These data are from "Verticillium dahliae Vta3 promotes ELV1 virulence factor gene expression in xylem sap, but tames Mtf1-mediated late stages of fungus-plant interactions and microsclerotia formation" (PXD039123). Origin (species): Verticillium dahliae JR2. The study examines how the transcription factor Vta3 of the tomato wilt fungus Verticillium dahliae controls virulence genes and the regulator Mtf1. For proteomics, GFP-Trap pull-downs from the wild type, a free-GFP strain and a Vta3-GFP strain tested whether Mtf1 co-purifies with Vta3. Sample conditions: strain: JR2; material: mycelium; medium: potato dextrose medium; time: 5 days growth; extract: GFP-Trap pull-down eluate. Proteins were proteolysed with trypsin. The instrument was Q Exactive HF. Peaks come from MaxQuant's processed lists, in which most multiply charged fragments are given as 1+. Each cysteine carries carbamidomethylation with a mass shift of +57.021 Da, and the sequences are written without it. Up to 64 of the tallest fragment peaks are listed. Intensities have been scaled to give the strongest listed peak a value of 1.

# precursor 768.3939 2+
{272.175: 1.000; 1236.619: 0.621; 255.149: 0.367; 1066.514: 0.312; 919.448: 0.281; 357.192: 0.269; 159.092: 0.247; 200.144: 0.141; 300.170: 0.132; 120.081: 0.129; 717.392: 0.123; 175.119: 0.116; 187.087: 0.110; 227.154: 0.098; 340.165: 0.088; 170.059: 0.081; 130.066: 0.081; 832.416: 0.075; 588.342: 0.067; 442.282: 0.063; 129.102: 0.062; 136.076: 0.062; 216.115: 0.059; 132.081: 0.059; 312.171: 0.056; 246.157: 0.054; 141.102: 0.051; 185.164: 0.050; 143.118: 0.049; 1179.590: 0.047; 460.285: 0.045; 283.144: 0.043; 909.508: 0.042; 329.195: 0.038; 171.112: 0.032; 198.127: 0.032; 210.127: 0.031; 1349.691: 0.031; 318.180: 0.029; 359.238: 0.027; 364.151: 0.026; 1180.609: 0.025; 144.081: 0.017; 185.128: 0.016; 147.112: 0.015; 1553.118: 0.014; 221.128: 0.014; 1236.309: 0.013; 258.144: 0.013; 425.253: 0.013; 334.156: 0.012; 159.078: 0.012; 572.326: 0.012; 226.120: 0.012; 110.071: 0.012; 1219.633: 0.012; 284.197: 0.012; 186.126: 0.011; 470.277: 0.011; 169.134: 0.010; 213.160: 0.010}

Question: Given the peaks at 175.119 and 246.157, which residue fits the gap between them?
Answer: That is a gap of 71.038, so it matches alanine (A) (residue mass 71.037).

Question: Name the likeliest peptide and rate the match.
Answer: WIGLFSDEQTIAR, 0.99

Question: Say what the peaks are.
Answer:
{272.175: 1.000 a2+; 1236.619: 0.621 y11+; 255.149: 0.367 ?; 1066.514: 0.312 y9+; 919.448: 0.281 y8+; 357.192: 0.269 b3+; 159.092: 0.247 imm(W); 200.144: 0.141 ?; 300.170: 0.132 b2+; 120.081: 0.129 imm(F); 717.392: 0.123 y6+; 175.119: 0.116 y1+; 187.087: 0.110 ?; 227.154: 0.098 ?; 340.165: 0.088 ?; 170.059: 0.081 ?; 130.066: 0.081 ?; 832.416: 0.075 y7+; 588.342: 0.067 y5+; 442.282: 0.063 y4-H2O+; 129.102: 0.062 ?; 136.076: 0.062 ?; 216.115: 0.059 ?; 132.081: 0.059 ?; 312.171: 0.056 ?; 246.157: 0.054 y2+; 141.102: 0.051 ?; 185.164: 0.050 ?; 143.118: 0.049 int IG-CO; 1179.590: 0.047 y10+; 460.285: 0.045 y4+; 283.144: 0.043 ?; 909.508: 0.042 ?; 329.195: 0.038 a3+; 171.112: 0.032 int IG; 198.127: 0.032 ?; 210.127: 0.031 ?; 1349.691: 0.031 y12+; 318.180: 0.029 int GLF; 359.238: 0.027 y3+; 364.151: 0.026 ?; 1180.609: 0.025 ?; 144.081: 0.017 ?; 185.128: 0.016 int IA; 147.112: 0.015 ?; 1553.118: 0.014 ?; 221.128: 0.014 ?; 1236.309: 0.013 ?; 258.144: 0.013 ?; 425.253: 0.013 ?; 334.156: 0.012 ?; 159.078: 0.012 ?; 572.326: 0.012 ?; 226.120: 0.012 ?; 110.071: 0.012 ?; 1219.633: 0.012 ?; 284.197: 0.012 int IGL; 186.126: 0.011 ?; 470.277: 0.011 b4+; 169.134: 0.010 ?; 213.160: 0.010 ?}

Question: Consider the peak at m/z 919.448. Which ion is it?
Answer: The peak at m/z 919.448 is y8+: the last 8 residues (SDEQTIAR), charge 1+.

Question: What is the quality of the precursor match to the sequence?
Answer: Theory gives m/z 768.3963; the error is then -3.1 ppm.

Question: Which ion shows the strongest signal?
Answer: m/z 272.175 is identified as a2+, representing the first 2 residues (WI), charge 1+, minus CO.